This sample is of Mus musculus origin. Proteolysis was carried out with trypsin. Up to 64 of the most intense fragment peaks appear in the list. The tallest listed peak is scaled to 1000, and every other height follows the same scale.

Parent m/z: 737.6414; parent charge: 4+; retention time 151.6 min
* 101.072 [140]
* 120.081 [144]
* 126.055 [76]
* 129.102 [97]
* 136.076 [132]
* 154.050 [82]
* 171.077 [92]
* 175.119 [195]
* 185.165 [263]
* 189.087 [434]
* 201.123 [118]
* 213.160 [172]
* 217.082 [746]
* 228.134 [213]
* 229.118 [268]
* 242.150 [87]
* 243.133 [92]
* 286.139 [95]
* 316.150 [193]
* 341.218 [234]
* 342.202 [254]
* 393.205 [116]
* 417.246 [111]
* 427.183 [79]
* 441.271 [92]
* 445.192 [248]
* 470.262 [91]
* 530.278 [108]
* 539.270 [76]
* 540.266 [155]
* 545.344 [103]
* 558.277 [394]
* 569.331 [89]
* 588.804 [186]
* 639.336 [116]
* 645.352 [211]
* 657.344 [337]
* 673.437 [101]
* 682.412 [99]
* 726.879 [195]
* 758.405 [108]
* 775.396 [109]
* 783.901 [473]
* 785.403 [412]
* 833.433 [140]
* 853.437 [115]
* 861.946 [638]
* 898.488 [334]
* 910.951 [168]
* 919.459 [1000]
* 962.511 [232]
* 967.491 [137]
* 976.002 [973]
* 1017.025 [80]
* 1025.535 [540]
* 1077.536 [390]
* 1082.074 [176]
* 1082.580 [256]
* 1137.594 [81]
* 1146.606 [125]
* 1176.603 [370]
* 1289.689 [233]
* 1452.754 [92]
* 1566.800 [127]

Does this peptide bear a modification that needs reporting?
Yes, the peptide bears carbamidomethylation on C19.

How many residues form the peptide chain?
The peptide has 25 residues.

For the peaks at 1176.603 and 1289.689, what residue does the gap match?
The spacing comes out at 113.086. That corresponds to leucine or isoleucine (L/I), residue mass 113.084.

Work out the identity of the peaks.
175.12 = y1 +R; 417.25 = y3 +LE; 545.34 = y4 +K; 673.44 = y5 +K; 962.51 = y7 +C[Carbamidomethyl]E; 1077.54 = y8 +D; 539.27 = y8²⁺; 1176.60 = y9 +V; 588.80 = y9²⁺; 1289.69 = y10 +L; 645.35 = y10²⁺; 1452.75 = y11 +Y; 726.88 = y11²⁺; 1566.80 = y12 +N; 783.90 = y12²⁺; 833.43 = y13²⁺ +V; 861.95 = y14²⁺ +G; 919.46 = y15²⁺ +D; 976.00 = y16²⁺ +I; 1025.54 = y17²⁺ +V; 1082.07 = y18²⁺ +I; 217.08 = b2 +SE; 316.15 = b3 +V; 445.19 = b4 +E; 558.28 = b5 +L; 657.34 = b6 +V; 785.40 = b7 +Q; 898.49 = b8 +I; 853.44 = y14-NH3²⁺; 910.95 = y15-NH3²⁺; 967.49 = y16-NH3²⁺; 1017.03 = y17-NH3²⁺; 1137.59 = y19-NH3²⁺; 427.18 = b4-H2O; 540.27 = b5-H2O; 639.34 = b6-H2O; 189.09 = a2; 530.28 = a5; 185.17 = internal-LV-CO; 201.12 = internal-EV-CO; 213.16 = internal-LV; 228.13 = internal-VQ; 229.12 = internal-EV; 242.15 = internal-QI; 243.13 = internal-EL; 286.14 = internal-IDG; 341.22 = internal-LVQ; 342.20 = internal-VEL; 441.27 = internal-VELV; 470.26 = internal-ELVQ; 101.07 = imm Q; 136.08 = imm Y; 1082.58 = y18²⁺ 13C

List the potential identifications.
1. SEVELVQIVIDGVNYLVDC[Carbamidomethyl]EKKLER: 0.99

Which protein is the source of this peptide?
Creatine kinase S-type, mitochondrial (Ckmt2, Q6P8J7), residues 379 to 403.

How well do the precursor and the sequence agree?
The error is -0.2 ppm, given a calculated m/z of 737.6416.

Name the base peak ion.
m/z 919.459 corresponds to y15²⁺, i.e. the last 15 residues (DGVNYLVDCEKKLER), charge 2+.

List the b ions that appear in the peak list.
b2, b3, b4, b5, b6, b7 and b8.